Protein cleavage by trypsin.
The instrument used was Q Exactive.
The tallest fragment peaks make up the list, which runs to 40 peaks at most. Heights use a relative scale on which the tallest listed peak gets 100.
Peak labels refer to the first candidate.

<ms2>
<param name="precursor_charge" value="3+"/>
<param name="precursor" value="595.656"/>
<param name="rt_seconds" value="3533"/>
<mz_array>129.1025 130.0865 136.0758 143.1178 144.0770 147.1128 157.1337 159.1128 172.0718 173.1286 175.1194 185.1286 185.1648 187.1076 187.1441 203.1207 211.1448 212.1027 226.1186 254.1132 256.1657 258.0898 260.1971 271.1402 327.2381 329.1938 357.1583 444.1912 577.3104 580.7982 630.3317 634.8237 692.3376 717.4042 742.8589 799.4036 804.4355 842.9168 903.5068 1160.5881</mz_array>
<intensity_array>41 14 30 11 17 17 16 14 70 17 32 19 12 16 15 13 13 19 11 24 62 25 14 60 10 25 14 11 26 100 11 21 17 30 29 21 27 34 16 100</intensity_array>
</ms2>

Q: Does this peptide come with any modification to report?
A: Yes, the following: carbamidomethylation on C9.

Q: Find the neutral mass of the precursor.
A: 1783.946 Da, found by subtracting 1.00728 from the m/z and multiplying the difference by 3.

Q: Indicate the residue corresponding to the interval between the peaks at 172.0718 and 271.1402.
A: The difference is 99.0684, which corresponds to valine (V), residue mass 99.0684.

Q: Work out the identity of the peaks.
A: {"136.08": "imm Y", "144.08": "a(2)", "157.13": "AL-CO internal", "159.11": "VS-CO internal", "172.07": "b(2)", "175.12": "y(1)", "185.13": "AL internal", "187.11": "VS internal", "254.11": "b(3)-NH3", "256.17": "AAL internal", "258.09": "PC(+57.02) internal", "271.14": "b(3)", "329.19": "y(3)", "357.16": "VPC(+57.02) internal", "444.19": "PC(+57.02)VS internal", "580.80": "y(10)^2", "630.33": "y(11)^2", "717.40": "y(6)", "804.44": "y(7)", "903.51": "y(8)", "1160.59": "y(10)"}

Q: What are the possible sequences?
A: NGVAALVPC(+57.02)VSPYKPGR
Certainty: very strong
Not ruled out: none

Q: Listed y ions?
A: y1, y3, y6, y7, y8, y10 and y11.